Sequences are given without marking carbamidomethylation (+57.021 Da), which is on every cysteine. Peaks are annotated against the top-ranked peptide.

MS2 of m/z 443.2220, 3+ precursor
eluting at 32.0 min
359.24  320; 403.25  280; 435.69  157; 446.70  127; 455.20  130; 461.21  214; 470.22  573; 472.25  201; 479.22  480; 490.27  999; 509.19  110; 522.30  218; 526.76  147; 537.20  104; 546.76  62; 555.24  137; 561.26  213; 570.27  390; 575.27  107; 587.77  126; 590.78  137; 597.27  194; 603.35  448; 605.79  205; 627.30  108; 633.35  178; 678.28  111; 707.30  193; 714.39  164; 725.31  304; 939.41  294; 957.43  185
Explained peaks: 435.69 [y7++]; 470.22 [y8-H2O++]; 472.25 [y4-H2O]; 479.22 [y8++]; 490.27 [y4]; 526.76 [y9-H2O++]; 570.27 [y10-H2O++]; 603.35 [y5]; 605.79 [y11-H2O++]; 707.30 [b7-H2O]; 725.31 [b7]; 939.41 [y8-H2O]; 957.43 [y8]
Plausible peptides:
1) VASLSNELSVER, carrying an aluminium ion in place of three protons (+23.958 Da) at an undetermined site, 40%

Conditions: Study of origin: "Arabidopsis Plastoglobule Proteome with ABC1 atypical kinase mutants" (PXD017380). The sample was obtained from Arabidopsis thaliana. Sample conditions: strain: Col-0; time: 2.5 weeks growth; medium: soil, 16 hour photoperiod. Digested with trypsin. The experiment used Q Exactive as its mass spectrometer.